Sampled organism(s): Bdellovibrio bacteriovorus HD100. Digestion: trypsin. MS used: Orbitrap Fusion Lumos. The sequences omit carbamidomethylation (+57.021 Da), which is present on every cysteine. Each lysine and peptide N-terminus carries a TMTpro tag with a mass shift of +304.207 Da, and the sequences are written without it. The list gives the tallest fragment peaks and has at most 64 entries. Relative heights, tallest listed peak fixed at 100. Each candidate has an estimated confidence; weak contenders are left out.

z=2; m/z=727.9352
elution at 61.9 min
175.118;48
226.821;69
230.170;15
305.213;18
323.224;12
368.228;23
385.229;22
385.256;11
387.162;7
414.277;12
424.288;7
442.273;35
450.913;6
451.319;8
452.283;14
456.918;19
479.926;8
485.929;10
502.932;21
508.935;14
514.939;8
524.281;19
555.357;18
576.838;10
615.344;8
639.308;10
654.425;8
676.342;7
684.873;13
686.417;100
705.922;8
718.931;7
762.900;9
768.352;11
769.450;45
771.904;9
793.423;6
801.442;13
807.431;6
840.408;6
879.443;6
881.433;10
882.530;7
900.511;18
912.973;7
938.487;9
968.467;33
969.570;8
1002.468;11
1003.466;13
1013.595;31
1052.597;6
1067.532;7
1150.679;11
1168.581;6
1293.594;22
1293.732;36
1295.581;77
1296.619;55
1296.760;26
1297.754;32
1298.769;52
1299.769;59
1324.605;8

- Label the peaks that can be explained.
  175.118: y1 +R; 385.256: y3 +PL; 686.417: y6 +LST; 801.442: y7 +D; 900.511: y8 +V; 1013.595: y9 +L; 442.273: b1 +H; 555.357: b2 +L; 654.425: b3 +V; 769.450: b4 +D; 882.530: b5 +L; 969.570: b6 +S; 368.228: y3-NH3; 1052.597: b7-H2O; 414.277: a1; 718.931: p-H2O(2+); 305.213: whole tag

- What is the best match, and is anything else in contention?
  HLVDLSTPLR, probability 0.99